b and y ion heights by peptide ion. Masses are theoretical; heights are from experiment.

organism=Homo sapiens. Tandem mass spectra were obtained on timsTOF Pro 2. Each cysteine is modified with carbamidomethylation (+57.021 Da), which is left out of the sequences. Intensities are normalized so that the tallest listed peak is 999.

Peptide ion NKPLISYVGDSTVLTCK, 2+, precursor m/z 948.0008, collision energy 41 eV
243.145 475 b2
566.366 937 b5
653.398 531 b6
816.461 456 b7
915.530 937 b8
923.450 999 y8
980.472 618 y9
1079.540 406 y10
1374.726 281 b13

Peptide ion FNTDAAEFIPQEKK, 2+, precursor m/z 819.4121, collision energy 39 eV
275.208 999 y2
629.362 539 y5
742.446 283 y6
749.310 530 b7
889.514 964 y7
896.378 672 b8
1018.557 866 y8
1160.631 513 y10

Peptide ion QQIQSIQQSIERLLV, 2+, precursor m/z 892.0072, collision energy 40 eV
231.170 292 y2
257.124 252 b2
370.208 999 b3
498.267 501 b4
500.355 445 y4
585.299 560 b5
629.398 517 y5
698.383 324 b6
742.482 607 y6
826.442 492 b7
829.514 426 y7
954.500 233 b8
957.573 349 y8
1041.532 246 b9
1085.631 579 y9
1154.616 215 b10
1198.715 255 y10
1283.659 265 b11
1285.747 221 y11
1413.806 162 y12
1439.760 112 b12
1526.890 218 y13

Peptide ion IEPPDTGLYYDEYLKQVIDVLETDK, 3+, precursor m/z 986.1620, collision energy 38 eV
243.134 271 b2
340.187 342 b3
437.239 479 b4
492.230 74 y4
605.314 241 y5
653.314 342 b6
704.383 349 y6
710.336 234 b7
819.409 227 y7
823.420 353 b8
846.956 390 y14²⁺
899.433 394 b15²⁺
904.470 427 y15²⁺
986.002 394 y16²⁺
986.483 999 b9
1031.562 219 y9
1067.533 420 y17²⁺
1152.586 227 y19²⁺
1159.620 149 y10
1203.110 364 y20²⁺
1309.150 390 y22²⁺
1357.676 375 y23²⁺

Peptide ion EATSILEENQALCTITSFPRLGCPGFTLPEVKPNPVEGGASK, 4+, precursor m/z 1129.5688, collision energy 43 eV
302.135 375 b3
502.251 999 b5
615.335 421 b6
647.336 532 y7
744.377 545 b7
873.420 368 b8
955.484 618 y10
987.463 270 b9
1083.579 598 y11
1115.521 552 b10
1131.557 789 b20²⁺
1186.559 519 b11
1216.610 927 b22²⁺
1299.643 302 b12
1459.673 611 b13